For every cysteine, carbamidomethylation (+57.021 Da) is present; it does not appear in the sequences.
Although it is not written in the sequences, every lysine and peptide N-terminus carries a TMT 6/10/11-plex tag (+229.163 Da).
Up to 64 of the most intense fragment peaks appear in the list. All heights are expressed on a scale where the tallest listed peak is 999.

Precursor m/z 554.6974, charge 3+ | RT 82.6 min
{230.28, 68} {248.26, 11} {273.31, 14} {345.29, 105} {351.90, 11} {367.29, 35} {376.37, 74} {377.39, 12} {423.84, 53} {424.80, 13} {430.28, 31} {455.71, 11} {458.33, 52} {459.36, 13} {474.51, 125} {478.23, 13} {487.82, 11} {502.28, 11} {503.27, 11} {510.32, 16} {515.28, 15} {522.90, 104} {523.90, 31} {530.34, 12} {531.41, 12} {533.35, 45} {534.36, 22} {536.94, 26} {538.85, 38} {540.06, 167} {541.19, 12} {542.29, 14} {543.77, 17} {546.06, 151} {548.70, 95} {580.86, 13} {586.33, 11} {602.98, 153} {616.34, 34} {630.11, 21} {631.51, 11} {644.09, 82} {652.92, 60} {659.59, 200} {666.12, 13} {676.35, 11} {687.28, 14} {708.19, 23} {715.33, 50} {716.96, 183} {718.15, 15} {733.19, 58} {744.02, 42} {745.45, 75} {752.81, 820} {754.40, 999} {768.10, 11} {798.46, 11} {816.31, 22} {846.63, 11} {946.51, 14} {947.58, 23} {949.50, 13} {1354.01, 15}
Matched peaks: b1 (345.29), y2^2 (367.29), y1 (376.37), y1+i (377.39), y3^2 (423.84), a2 (430.28), b2 (458.33), b2+i (459.36), y4^2 (474.51), precursor-18^3 (548.70), y7^2 (602.98), b4 (616.34), b8^2 (644.09), y8^2 (659.59), b5 (715.33), b6 (816.31), y4 (947.58)
Likeliest peptide: DITGVTIKK
Posterior probability: 0.99
Mods: only the fixed ones | Formula: C67[13C]12H139N14[15N]3O20 | Error: +0.5 ppm | Share of listed intensity explained: 26% | Backbone bonds with an ion: 7 of 8 | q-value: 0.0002 | Protein match: Large subunit ribosomal protein L38e (PAPYR_7711, A0ABQ8UC90) | Residues: 19-27 | Neutral mass: 1661.070 Da

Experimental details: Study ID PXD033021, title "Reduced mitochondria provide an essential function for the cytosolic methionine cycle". The material is from Paratrimastix pyriformis. Sample details: material: cells; tmt channels: differential centrifugation subcellular fractions (LOPIT). The digest was prepared with trypsin. Precursors were fragmented using CID; instrument: Orbitrap Fusion. Fragments were measured at unit resolution, so match them within 0.5 m/z.